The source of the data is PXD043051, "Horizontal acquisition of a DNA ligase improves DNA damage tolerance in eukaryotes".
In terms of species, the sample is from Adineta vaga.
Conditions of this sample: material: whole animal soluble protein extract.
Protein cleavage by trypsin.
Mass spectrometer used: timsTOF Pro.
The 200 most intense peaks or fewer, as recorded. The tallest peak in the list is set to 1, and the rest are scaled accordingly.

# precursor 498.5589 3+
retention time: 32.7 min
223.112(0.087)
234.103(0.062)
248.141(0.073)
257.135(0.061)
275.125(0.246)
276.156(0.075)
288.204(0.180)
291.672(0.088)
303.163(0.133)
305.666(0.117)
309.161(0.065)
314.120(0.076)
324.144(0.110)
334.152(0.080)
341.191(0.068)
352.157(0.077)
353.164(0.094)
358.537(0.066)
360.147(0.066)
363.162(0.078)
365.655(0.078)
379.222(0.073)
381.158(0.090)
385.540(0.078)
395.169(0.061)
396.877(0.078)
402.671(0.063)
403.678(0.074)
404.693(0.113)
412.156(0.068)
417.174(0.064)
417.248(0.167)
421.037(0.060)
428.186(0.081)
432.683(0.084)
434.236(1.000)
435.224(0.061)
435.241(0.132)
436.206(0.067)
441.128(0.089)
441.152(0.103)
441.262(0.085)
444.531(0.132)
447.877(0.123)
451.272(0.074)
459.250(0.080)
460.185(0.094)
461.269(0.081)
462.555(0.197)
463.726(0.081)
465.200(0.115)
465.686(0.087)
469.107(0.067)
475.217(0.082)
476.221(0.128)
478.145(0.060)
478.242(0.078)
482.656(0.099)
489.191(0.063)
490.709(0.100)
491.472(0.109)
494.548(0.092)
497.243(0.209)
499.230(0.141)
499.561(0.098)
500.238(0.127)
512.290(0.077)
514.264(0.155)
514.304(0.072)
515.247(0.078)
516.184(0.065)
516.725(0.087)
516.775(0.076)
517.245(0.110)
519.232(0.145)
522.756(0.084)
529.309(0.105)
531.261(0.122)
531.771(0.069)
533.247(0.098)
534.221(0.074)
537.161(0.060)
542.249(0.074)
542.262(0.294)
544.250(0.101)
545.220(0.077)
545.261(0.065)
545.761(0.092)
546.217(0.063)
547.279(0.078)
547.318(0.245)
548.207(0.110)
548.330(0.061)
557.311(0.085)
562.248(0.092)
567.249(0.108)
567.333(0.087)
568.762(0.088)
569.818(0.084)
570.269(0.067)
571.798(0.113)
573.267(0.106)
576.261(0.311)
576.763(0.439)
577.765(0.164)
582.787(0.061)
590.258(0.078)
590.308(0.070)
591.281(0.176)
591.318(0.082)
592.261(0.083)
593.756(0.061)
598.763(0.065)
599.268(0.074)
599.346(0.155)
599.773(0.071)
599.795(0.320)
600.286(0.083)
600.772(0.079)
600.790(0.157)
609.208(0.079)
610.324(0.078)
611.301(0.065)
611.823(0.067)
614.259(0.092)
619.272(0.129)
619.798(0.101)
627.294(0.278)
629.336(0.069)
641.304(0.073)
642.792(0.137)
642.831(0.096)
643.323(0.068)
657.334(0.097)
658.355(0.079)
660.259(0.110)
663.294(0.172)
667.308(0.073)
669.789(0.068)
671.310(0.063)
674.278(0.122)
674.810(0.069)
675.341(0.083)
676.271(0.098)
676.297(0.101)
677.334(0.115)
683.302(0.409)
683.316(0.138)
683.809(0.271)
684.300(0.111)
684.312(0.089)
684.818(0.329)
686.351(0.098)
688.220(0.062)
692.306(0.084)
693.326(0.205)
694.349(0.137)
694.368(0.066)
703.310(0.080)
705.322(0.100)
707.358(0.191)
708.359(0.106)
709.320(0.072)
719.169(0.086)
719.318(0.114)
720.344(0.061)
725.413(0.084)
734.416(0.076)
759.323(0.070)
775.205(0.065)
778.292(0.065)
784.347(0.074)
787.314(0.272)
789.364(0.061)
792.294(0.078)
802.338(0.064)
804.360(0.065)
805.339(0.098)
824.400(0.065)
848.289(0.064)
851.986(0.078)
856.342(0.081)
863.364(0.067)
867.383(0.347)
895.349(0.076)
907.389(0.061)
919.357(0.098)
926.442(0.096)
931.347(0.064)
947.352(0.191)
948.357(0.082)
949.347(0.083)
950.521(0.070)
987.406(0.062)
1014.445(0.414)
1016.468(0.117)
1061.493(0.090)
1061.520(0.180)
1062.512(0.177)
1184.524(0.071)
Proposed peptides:
  GADVHFC(+57.02)C(+57.02)LGTTR	0.99
PTMs: carbamidomethylation on C7 and carbamidomethylation on C8
Calculated mass: 1492.6551 Da
Precursor error: -0.2 ppm
Backbone bonds with an ion: 7 of 12
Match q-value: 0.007
Residues the ladder does not order: G1-A2, D3-V4, G10-R13
What each peak is: 434.236 y4, 547.318 y5 +L, 707.358 y6 +C(+57.02), 867.383 y7 +C(+57.02), 1014.445 y8 +F, 576.261 y9^2+ +H, 683.302 y11^2+ +DV, 627.294 b6, 787.314 b7 +C(+57.02), 947.352 b8 +C(+57.02), 529.309 y5-H2O, 567.249 y9-H2O^2+, 759.323 a7, 919.357 a8, 499.230 internal DVHF, 435.241 y4 iso1, 576.763 y9^2+ iso1, 683.809 y11^2+ iso1, 684.312 y11^2+ iso2, 708.359 y6 iso1, 948.357 b8 iso1